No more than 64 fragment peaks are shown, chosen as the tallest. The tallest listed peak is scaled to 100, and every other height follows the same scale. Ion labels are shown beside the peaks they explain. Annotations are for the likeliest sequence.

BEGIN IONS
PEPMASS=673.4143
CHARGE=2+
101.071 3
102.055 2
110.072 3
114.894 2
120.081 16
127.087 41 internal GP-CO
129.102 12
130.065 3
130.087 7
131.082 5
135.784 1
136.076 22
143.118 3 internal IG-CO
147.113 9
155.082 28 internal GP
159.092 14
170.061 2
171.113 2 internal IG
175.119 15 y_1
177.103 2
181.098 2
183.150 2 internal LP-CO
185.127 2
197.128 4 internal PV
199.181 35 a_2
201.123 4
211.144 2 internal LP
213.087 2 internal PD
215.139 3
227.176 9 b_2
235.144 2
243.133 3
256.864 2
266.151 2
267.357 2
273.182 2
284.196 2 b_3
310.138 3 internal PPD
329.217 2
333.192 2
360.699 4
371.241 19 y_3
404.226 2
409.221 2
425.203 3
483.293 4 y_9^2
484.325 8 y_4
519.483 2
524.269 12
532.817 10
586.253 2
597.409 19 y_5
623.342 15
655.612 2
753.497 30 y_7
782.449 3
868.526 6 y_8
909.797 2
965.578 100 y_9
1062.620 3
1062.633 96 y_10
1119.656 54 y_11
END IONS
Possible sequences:
  LIGPPDGVLLPVR [firm, 99%]
Modifications: none | Chemical formula: C63H108N16O16 | Calculated mass: 1344.8129 Da | Error: +0.8 ppm | Order taken from the database: G7-V8, P11-V12

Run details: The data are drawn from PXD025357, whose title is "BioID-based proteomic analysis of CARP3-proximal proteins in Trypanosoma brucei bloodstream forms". Organism: Trypanosoma brucei. Experimental condition: material: cells; time: bloodstream form. The protein sample was treated with trypsin for digestion. The instrument was Q Exactive. Where isotope peaks gave a fragment's charge, it was converted to its singly charged m/z.